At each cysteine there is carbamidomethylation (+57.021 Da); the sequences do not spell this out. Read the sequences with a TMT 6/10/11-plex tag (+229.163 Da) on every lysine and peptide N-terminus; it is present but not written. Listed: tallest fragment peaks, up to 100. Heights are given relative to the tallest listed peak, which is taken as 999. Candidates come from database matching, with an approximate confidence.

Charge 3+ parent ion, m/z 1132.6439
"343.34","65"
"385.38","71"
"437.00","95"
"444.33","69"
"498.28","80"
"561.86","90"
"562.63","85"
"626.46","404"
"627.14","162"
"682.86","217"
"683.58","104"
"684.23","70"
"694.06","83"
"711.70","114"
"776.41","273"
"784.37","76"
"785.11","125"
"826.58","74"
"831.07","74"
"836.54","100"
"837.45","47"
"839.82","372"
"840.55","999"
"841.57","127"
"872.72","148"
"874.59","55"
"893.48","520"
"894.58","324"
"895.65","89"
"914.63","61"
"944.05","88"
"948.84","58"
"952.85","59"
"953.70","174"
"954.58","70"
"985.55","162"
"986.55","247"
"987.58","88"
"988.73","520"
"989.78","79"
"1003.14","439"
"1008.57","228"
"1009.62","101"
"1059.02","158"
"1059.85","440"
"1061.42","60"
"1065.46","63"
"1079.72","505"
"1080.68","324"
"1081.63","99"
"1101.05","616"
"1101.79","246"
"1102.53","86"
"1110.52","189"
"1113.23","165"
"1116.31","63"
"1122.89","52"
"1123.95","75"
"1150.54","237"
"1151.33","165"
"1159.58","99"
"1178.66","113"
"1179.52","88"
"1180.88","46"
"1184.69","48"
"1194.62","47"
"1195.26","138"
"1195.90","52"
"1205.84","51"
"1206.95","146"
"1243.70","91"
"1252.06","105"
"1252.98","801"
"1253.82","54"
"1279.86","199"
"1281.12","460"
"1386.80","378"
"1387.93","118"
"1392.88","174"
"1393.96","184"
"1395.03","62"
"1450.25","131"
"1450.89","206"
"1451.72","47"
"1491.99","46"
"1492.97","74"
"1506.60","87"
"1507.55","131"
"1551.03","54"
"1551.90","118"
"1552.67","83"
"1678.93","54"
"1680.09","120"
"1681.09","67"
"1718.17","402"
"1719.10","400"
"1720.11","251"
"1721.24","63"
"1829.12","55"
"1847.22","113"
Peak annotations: 343.34 [b1] | 385.38 [y3] | 437.00 [b6(2+)] | 444.33 [b2] | 498.28 [y4] | 561.86 [b8(2+)] | 626.46 [y5] | 682.86 [b10(2+)] | 711.70 [b11(2+)] | 776.41 [b12(2+)] | 836.54 [y7] | 837.45 [y7 M+1] | 872.72 [b6] | 893.48 [y8] | 894.58 [y8 M+1] | 914.63 [y17-H2O(2+)] | 944.05 [b15-H2O(2+)] | 985.55 [b7] | 1008.57 [y9] | 1009.62 [y9 M+1] | 1059.02 [b17(2+)] | 1079.72 [y10] | 1080.68 [y10 M+1] | 1122.89 [b8] | 1159.58 [b19(2+)] | 1178.66 [y11] | 1179.52 [y11 M+1] | 1194.62 [b20(2+)] | 1252.06 [b21(2+) or b9] | 1279.86 [y12] | 1281.12 [b22(2+)] | 1392.88 [y13] | 1393.96 [a11] | 1450.25 [b25(2+)] | 1491.99 [y14] | 1506.60 [b26(2+)] | 1551.03 [b12] | 1678.93 [b13] | 1718.17 [y16] | 1719.10 [y16 M+1] | 1829.12 [y17-NH3]
Candidates:
- LTFPLAIHELGEQPEVLTVADGPLQLPLR [99%]
Elemental formula: C154[13C]4H256N37[15N]O44
Calculated mass: 3394.9067 Da
Precursor mass error: +0.9 ppm
Explained intensity: 41%
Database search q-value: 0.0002
From protein: B12 binding domain protein (PAPYR_6477, A0ABQ8UFC7)
Order not fixed by the main ion series: F3-A6, E9-L10, P14-E15, P23-L24, P27-R29

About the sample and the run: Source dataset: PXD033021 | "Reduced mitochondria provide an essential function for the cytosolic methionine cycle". Organism: Paratrimastix pyriformis. Recorded for this sample: material: cells; tmt channels: differential centrifugation subcellular fractions (LOPIT). Digestion: trypsin. Acquisition details: instrument Orbitrap Fusion, fragmentation CID. Fragment m/z values are accurate only to about 0.5.